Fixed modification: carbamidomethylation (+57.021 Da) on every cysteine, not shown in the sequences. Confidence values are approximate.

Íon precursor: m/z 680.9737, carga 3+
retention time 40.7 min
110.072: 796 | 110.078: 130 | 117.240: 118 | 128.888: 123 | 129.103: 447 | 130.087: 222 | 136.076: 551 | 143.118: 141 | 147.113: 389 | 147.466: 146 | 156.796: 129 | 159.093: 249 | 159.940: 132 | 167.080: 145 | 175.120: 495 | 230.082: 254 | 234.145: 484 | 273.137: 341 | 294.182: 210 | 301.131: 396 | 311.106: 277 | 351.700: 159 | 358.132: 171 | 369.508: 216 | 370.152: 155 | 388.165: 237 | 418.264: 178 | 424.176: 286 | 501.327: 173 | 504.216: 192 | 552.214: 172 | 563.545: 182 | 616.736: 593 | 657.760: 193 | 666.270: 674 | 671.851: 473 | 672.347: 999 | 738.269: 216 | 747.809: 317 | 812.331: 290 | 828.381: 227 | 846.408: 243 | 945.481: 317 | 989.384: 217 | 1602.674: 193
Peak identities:
147.113,y1 +K
234.145,y2 +S
418.264,y4 +AI
301.131,b2 +HY
738.269,b5 +YNC
989.384,b7 +HN
552.214,b8^2+ +N
616.736,b9^2+ +E
666.270,b10^2+ +V
747.809,b11^2+ +Y
812.331,b12^2+ +E
129.103,y1-H2O
130.087,y1-NH3
657.760,b10-NH3^2+
273.137,a2
110.072,immonium H
136.076,immonium Y
Plausible peptides: {"HYYNCHNNEVYEAISK": "firm, 99%"}
Modified residues: only the fixed ones; Elemental formula: C89H125N25O29S; Mass error: +9.6 ppm; Share of listed intensity explained: 49%; Bond coverage: 10 of 15; Precursor neutral mass: 2039.899 Da

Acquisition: Peptides were produced with trypsin as the protease. Fragmentation: HCD; instrument: Orbitrap Fusion Lumos.